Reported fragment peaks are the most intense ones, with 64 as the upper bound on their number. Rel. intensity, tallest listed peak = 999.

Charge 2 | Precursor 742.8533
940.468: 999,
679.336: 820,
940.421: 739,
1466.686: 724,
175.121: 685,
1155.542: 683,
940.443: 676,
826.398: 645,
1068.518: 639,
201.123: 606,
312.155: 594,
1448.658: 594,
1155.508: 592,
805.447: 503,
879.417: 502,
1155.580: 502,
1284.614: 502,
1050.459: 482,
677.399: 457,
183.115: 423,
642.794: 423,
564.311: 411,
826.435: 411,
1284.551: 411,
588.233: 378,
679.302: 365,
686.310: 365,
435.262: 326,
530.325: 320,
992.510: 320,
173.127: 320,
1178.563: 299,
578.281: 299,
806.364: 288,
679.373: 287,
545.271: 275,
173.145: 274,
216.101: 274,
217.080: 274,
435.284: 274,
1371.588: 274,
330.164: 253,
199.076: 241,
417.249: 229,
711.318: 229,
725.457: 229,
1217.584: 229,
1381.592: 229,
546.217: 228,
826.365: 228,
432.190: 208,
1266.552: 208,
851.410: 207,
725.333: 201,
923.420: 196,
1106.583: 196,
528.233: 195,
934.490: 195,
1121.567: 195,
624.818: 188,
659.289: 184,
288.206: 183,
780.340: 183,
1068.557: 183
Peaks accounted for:
175.121  y1
288.206  y2
435.262  y3
564.311  y4
679.336  y5
826.398  y6
940.443  y7
1068.518  y8
1155.542  y9
578.281  y9^2
1284.614  y10
642.794  y10^2
1371.588  y11
686.310  y11^2
201.123  b2
330.164  b3
545.271  b5
659.289  b6
806.364  b7
1050.459  b9
923.420  y7-NH3
1266.552  y10-H2O
183.115  b2-H2O
312.155  b3-H2O
528.233  b5-NH3
173.127  a2
216.101  int(SQ)
217.080  int(SE)
Rank 1: LSESQNFDEFLR
P(correct): 99%
Other candidates: nothing close
Modifications: none
Elemental formula: C65H97N17O23
Calculated monoisotopic mass: 1483.6943 Da
Explained intensity: 48%
Order taken from the database: none

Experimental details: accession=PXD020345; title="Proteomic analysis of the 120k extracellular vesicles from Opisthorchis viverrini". The sample is from Opisthorchis viverrini. Protein digestion was performed with trypsin. The measurements were made on TripleTOF 6600.